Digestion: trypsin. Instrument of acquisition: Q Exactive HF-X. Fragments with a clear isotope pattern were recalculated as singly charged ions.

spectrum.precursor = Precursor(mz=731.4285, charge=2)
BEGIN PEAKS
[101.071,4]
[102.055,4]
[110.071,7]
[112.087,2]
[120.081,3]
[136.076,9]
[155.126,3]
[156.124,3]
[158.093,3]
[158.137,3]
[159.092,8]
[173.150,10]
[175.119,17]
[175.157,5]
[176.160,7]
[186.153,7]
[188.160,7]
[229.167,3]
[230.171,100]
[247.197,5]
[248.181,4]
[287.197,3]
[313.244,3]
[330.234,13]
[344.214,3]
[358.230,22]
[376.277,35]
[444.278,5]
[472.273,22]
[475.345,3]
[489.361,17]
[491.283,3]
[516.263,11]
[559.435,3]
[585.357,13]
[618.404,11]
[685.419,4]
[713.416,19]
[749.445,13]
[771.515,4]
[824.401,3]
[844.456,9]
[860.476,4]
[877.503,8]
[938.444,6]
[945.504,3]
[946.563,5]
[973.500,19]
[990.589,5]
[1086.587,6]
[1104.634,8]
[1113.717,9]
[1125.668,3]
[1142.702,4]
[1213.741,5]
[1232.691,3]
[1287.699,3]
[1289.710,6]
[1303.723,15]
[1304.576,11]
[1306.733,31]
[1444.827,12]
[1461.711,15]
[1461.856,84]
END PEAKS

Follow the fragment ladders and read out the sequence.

The neutral mass calculated from the precursor m/z 731.4285 and charge 2+ is 1460.842 Da.

From a start of water plus a proton (19.018), the y ions read from the C-terminal end:
y1 376.277: +357.259 = K(+229.16)
y2 489.361: +113.084 = L/I
y3 618.404: +129.043 = E
y4 749.445: +131.041 = M
y5 877.503: +128.058 = Q
y6 990.589: +113.086 = L/I
y7 1104.634: +114.045 = N
End of the y ladder to MH+: 357.22 = Q with the terminal +229.16

Beginning at a proton (1.007), read the b ions from the N-terminus:
b1 358.230: +357.223 = Q with the terminal +229.16
b2 472.273: +114.043 = N
b3 585.357: +113.084 = L/I
b4 713.416: +128.059 = Q
b5 844.456: +131.040 = M
b6 973.500: +129.044 = E
b7 1086.587: +113.087 = L/I
MH+ less water exceeds the last b ion by 357.25, corresponding to K(+229.16)

With a calculated mass of 1460.843 Da, [+229.1629]-QNLQMEIK[+229.1629] is the matched peptide. These steps cannot tell L from I.

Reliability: very high, 99%
Peaks accounted for: {"tag ion": 230.171, "precursor": 1461.856, "y1": 376.277, "b2": 472.273, "b1": 358.230, "b6": 973.500, "b4": 713.416, "y2": 489.361, "a1": 330.234, "b3": 585.357, "y4": 749.445, "y3": 618.404, "b5": 844.456, "y5": 877.503, "y7": 1104.634, "b7": 1086.587, "a2": 444.278, "y6": 990.589, "imm(Q)": 101.071, "imm(E)": 102.055, "a4": 685.419, "y5-17": 860.476, "a6": 945.504}